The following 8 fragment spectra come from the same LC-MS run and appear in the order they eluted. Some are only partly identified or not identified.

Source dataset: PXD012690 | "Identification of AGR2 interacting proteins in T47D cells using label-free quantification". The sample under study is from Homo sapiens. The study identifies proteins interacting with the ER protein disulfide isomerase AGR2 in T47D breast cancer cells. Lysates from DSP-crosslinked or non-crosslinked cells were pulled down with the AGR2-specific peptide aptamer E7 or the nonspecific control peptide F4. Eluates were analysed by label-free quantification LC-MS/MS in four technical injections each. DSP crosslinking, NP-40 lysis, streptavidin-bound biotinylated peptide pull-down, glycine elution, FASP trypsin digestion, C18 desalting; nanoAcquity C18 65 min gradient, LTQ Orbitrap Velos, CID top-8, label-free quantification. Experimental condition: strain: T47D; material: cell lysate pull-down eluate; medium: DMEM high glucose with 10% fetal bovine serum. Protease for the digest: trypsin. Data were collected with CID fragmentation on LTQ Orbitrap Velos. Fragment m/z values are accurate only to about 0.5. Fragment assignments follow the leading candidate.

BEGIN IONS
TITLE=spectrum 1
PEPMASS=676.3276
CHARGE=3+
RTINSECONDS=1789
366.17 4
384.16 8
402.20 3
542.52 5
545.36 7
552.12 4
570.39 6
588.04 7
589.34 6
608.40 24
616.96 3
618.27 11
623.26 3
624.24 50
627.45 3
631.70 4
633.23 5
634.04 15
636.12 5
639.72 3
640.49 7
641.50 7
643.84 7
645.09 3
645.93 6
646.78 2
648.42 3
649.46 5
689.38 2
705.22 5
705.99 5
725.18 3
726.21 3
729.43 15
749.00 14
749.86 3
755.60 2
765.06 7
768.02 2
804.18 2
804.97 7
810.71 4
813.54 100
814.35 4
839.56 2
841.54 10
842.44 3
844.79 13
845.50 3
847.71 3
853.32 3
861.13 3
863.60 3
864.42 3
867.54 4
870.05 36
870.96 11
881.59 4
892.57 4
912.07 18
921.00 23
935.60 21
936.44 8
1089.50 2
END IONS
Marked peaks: {"y8": 935.60, "y10 +PG": 1089.50, "y10++": 545.36, "y14++": 729.43, "y15++ +A": 765.06, "y16++ +P": 813.54, "y18++ +GT": 892.57, "y19++ +G": 921.00, "b5": 402.20, "y19-H2O++": 912.07, "y19-H2O+++": 608.40, "b5-H2O": 384.16, "y8 isotope": 936.44}
Likeliest peptide: GEGGTPAPASLPGGSKEEEEK, probable
Error: +5.9 ppm
Measured neutral mass: 2025.961 Da
Order not fixed by the main ion series: G1-E2, G4-T5, P8-L11, P12-G13, G14-K21

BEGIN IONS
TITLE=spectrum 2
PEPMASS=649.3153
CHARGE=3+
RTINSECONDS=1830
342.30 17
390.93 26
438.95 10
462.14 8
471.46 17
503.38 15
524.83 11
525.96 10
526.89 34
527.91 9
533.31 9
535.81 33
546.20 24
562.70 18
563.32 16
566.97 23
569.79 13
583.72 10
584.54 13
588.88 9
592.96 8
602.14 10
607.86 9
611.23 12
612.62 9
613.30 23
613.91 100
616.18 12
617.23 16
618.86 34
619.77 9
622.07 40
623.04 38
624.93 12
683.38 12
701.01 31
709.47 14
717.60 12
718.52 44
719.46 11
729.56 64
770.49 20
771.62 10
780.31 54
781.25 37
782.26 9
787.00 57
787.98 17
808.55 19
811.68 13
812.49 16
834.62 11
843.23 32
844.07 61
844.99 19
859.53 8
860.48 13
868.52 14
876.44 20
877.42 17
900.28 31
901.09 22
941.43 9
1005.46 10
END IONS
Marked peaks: {"y7": 709.47, "y8 +V": 808.55, "y10++ +MM": 535.81, "b7": 876.44, "b7++": 438.95, "b9++ +MM": 569.79, "b16++": 900.28, "b7-NH3": 859.53}
Likeliest peptide: DEFN(deam)LQKMMVM(ox)VTASGK, outside chance; alternatively DEFNLQKMMVM(ox)VTASGK picked at isotope +1, outside chance
Measured neutral mass: 1944.924 Da

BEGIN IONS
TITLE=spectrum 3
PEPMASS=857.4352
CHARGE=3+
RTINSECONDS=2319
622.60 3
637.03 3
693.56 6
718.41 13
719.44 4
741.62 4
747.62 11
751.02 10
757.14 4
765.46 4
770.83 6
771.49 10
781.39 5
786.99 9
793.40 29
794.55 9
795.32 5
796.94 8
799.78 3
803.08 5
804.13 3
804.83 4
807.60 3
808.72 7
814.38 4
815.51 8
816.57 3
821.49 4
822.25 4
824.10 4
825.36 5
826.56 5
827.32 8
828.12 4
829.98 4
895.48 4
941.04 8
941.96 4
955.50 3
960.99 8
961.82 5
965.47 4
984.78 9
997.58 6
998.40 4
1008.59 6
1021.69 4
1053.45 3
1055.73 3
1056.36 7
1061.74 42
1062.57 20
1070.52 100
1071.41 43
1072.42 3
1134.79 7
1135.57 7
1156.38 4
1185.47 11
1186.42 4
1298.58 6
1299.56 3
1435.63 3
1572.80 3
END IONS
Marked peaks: {"y7": 781.39, "y10 +DEC(cam)": 1185.47, "y11 +L": 1298.58, "y12 +H": 1435.63, "y12++": 718.41, "y13 +H": 1572.80, "y13++": 786.99, "y16++ +MII": 965.47, "b13++": 751.02, "b14++ +E": 815.51, "b15++ +C(cam)": 895.48, "b19+++": 747.62, "y9-NH3": 1053.45, "y18-H2O++": 1061.74, "y9 or y18++": 1070.52, "y10 isotope": 1186.42, "y11 isotope": 1299.56}
Likeliest peptide: TSNKPLMIIHHLDEC(cam)PHSQ(deam)ALK, probable
Error: +2.2 ppm
Protein match: Anterior gradient protein 2 homolog (AGR2, O95994)
Location: 67-88
Taxon: Homo sapiens
Measured neutral mass: 2569.284 Da
Order not fixed by the main ion series: T1-L6, M7-I9, P16-Q19, A20-K22

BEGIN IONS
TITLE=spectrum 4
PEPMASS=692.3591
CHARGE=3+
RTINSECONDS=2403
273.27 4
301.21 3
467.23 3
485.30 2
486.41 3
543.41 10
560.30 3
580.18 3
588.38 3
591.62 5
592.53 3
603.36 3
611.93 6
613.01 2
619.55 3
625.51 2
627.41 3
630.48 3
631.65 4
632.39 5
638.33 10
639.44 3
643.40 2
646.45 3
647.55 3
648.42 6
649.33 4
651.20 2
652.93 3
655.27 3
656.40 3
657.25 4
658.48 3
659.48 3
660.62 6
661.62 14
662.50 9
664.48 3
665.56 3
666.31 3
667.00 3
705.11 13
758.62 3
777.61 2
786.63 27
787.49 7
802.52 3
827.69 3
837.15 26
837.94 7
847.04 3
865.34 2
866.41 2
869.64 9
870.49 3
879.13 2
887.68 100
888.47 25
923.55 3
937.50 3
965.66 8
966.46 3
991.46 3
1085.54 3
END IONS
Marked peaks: {"y5": 603.36, "y10": 1085.54, "y10++": 543.41, "y11++ +H": 611.93, "y12++ +V": 661.62, "y13++ +S": 705.11, "y14++ +Y": 786.63, "y15++ +T": 837.15, "y16++ +T": 887.68, "y18++ +GV": 965.66, "b4": 301.21, "b7 +TTY": 666.31, "a7 or y18-H2O+++": 638.33}
Likeliest peptide: GSGVTTYSVHPGTVQSELVR picked at isotope +1, probable
Protein match: Retinol dehydrogenase 11 (RDH11, Q8TC12)
Location: 222-241
Taxon: Homo sapiens
Measured neutral mass: 2074.055 Da (M+1 peak)
Order not fixed by the main ion series: G1-S2, G3-V4, P11-Q15, S16-R20

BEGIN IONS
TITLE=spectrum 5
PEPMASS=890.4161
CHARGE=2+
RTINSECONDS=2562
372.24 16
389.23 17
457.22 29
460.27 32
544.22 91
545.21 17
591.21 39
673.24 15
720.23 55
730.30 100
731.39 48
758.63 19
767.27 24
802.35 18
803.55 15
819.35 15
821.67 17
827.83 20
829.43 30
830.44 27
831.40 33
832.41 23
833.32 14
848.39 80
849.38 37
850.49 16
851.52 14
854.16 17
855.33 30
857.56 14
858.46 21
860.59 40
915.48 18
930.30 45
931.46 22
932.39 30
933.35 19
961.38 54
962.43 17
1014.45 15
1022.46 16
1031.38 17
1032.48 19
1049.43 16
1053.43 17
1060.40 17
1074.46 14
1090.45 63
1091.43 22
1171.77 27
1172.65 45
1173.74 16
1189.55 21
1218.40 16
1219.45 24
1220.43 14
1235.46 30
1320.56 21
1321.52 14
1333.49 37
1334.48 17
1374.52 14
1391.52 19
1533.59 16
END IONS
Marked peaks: {"y3 +QNK": 389.23, "y4 +A": 460.27, "y5 +M": 591.21, "y6 +E": 720.23, "y7 +Q": 848.39, "y8 +I": 961.38, "y9 +E": 1090.45, "y10 +E": 1219.45, "y11 +N": 1333.49, "y13 +AQ(deam)": 1533.59, "y13++": 767.27, "b7": 819.35, "b8 +I": 932.39, "b9 +Q": 1060.40, "b10 +E": 1189.55, "b11 +M": 1320.56, "b12 +A": 1391.52, "b5-NH3": 544.22, "b6-NH3": 673.24, "b7-NH3": 802.35, "b12-NH3": 1374.52, "a9": 1032.48, "b5-NH3 isotope": 545.21, "y7 isotope": 849.38, "b8 isotope": 933.35, "y8 isotope": 962.43, "y9 isotope": 1091.43, "y10 isotope": 1220.43, "b11 isotope": 1321.52, "y11 isotope": 1334.48}
Likeliest peptide: VFAQ(deam)NEEIQEMAQNK, favoured; alternatively VFAQN(deam)EEIQEMAQNK, outside chance
Protein match: Anterior gradient protein 3 (AGR3, Q8TD06)
Location: 80-94
Taxon: Homo sapiens
Measured neutral mass: 1778.818 Da

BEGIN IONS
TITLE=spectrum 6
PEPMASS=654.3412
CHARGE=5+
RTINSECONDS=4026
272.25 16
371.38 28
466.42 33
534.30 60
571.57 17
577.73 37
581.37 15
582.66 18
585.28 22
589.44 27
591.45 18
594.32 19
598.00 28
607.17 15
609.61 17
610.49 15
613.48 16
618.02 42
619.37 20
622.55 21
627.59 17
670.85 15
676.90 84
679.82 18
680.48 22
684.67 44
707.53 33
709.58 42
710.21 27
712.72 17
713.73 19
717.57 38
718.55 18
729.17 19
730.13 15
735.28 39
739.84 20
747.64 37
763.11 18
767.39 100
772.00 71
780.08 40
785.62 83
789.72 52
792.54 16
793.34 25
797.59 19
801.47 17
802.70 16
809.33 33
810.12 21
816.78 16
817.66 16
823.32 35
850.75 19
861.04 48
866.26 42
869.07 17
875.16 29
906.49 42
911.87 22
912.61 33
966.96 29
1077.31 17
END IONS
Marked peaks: {"y2 +PR": 272.25, "y3 +V": 371.38, "y4 +Y": 534.30, "y16+++": 622.55, "y17+++ +Y": 676.90, "y19+++ +LV": 747.64, "y20+++ +N": 785.62, "y21+++ +L": 823.32, "y22+++ +L": 861.04, "b5": 589.44, "b7 +VL": 801.47}
Likeliest peptide: LAEQFVLLNLVYETTDKHLSPDGQYVPR, carrying a sodium ion in place of a proton (+21.982 Da) at an undetermined site, probable
Protein match: Anterior gradient protein 2 homolog (AGR2, O95994)
Location: 100-127
Taxon: Homo sapiens
Measured neutral mass: 3266.670 Da

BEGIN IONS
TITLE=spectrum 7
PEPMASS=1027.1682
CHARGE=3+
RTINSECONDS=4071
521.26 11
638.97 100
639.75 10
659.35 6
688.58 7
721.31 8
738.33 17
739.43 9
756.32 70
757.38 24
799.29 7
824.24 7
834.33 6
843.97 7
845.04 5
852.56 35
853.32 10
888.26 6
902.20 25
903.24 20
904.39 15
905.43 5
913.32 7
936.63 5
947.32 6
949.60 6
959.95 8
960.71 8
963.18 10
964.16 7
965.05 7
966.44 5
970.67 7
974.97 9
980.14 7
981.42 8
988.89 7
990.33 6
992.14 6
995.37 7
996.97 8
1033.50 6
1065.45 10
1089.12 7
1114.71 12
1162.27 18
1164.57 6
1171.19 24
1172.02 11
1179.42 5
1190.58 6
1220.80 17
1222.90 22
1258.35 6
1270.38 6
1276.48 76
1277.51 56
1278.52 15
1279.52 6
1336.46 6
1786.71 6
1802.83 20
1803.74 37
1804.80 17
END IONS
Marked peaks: {"y6": 659.35, "y7 +P": 756.32, "y10 +FEF": 1179.42, "y11 +P": 1276.48, "y11++": 638.97, "y19++": 1114.71, "y20++ +L": 1171.19, "y21++ +V": 1220.80, "b9": 981.42, "b15++": 852.56, "b16 +V": 1803.74, "b16++": 902.20, "b19++ +PFE": 1089.12, "y7-H2O": 738.33, "b7-H2O": 721.31, "b8-H2O": 834.33, "b15-H2O++": 843.97, "b16-NH3": 1786.71, "y7-H2O isotope": 739.43, "y7 isotope": 757.38, "y11 isotope": 1277.51, "b16 isotope": 1804.80}
Likeliest peptide: DN(deam)NPVVVLENELM(ox)YGVPFEFPPEAQSK, uncertain; alternatively DNN(deam)PVVVLENELM(ox)YGVPFEFPPEAQSK, uncertain
Protein match: Pyruvate dehydrogenase E1 component subunit beta, mitochondrial (PDHB, P11177)
Location: 193-219
Taxon: Homo sapiens
Measured neutral mass: 3078.483 Da

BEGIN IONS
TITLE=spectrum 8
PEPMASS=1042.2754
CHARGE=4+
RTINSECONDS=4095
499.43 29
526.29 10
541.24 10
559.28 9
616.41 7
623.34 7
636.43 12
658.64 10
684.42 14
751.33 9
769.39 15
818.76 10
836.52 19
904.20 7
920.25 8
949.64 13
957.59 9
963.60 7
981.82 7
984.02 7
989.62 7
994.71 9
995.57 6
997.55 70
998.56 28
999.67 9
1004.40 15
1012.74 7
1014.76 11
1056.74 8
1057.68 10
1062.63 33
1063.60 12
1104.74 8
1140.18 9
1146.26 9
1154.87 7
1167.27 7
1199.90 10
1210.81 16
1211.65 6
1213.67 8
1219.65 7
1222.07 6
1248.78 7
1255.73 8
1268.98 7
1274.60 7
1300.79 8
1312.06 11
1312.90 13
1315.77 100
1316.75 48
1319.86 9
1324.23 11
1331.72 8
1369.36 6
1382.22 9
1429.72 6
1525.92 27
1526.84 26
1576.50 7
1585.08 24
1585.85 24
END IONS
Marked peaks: {"y6": 616.41, "y11": 997.55, "y11++": 499.43, "y19++": 994.71, "y21++ +GY": 1104.74, "y22++ +A": 1140.18, "y23++ +F": 1213.67, "b6": 684.42, "b22++": 1210.81, "b28++": 1585.08, "y8-NH3": 769.39, "y26-H2O++": 1369.36, "b10-H2O": 1004.40, "a5": 541.24, "y11 isotope": 998.56}
Likeliest peptide: IDNLIDPGSPFLELSQ(deam)FAGYQLYDNEEVPGGGIITGIGR, outside chance; alternatively IDNLIDPGSPFLELSQFAGYQLYDNEEVPGGGIITGIGR picked at isotope +1, outside chance; alternatively IDN(deam)LIDPGSPFLELSQFAGYQLYDNEEVPGGGIITGIGR, outside chance
Measured neutral mass: 4165.072 Da